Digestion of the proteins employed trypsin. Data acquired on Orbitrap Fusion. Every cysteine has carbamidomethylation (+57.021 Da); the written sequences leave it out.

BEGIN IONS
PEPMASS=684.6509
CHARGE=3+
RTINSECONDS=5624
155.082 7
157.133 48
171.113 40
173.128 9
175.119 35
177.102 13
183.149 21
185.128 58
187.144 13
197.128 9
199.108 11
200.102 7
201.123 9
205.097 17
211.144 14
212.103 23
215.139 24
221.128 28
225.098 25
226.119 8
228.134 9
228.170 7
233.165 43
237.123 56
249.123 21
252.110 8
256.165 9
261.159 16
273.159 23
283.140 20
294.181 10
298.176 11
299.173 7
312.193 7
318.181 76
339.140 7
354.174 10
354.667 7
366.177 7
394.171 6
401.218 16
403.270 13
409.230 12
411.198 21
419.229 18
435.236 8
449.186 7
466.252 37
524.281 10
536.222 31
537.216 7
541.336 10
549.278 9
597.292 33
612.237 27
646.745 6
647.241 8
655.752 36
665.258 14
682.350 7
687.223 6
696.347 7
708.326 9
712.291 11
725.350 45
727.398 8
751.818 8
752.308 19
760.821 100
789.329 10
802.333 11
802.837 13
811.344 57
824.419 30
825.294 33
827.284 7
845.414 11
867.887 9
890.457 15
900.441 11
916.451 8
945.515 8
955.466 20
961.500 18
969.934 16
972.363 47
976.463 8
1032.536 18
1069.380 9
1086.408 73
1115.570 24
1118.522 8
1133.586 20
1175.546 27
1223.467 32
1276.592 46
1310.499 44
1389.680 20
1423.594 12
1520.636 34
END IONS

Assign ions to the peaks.
171.113 -> b2 | 173.128 -> internal LS-28 | 175.119 -> y1 | 177.102 -> internal GF-28 | 183.149 -> internal PL-28 | 187.144 -> internal IT-28 | 197.128 -> internal IT-18 | 199.108 -> internal TP | 201.123 -> internal LS | 205.097 -> internal GF | 211.144 -> internal PL | 215.139 -> internal IT | 225.098 -> y3^2+ | 233.165 -> internal FI-28 | 252.110 -> internal HN | 261.159 -> internal FI | 294.181 -> internal ITP-18 | 298.176 -> internal PLS | 312.193 -> internal ITP | 318.181 -> b3 | 339.140 -> internal SHN | 419.229 -> internal GFIT | 435.236 -> internal PLSH | 536.222 -> y4 | 549.278 -> internal PLSHN | 612.237 -> y9^2+ | 646.745 -> y10-18^2+ | 647.241 -> y10-17^2+ | 655.752 -> y10^2+ | 696.347 -> internal PLSHNF | 712.291 -> y11^2+ | 751.818 -> y12-18^2+ | 752.308 -> y12-17^2+ | 760.821 -> y12^2+ | 802.333 -> y13-18^2+ | 802.837 -> y13-17^2+ | 811.344 -> y13^2+ | 825.294 -> y6 | 867.887 -> y14^2+ | 969.934 -> y16^2+ | 972.363 -> y7 | 1069.380 -> y8-17 | 1086.408 -> y8 | 1223.467 -> y9 | 1310.499 -> y10 | 1423.594 -> y11 | 1520.636 -> y12

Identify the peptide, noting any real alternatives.
1. IGFITPLSHNFCESCNR (confidence 0.99)

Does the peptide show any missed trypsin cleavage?
Zero.

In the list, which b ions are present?
b2 and b3.

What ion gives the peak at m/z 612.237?
The ion at m/z 612.237 is y9^2+, corresponding to the last 9 residues (HNFCESCNR), charge 2+.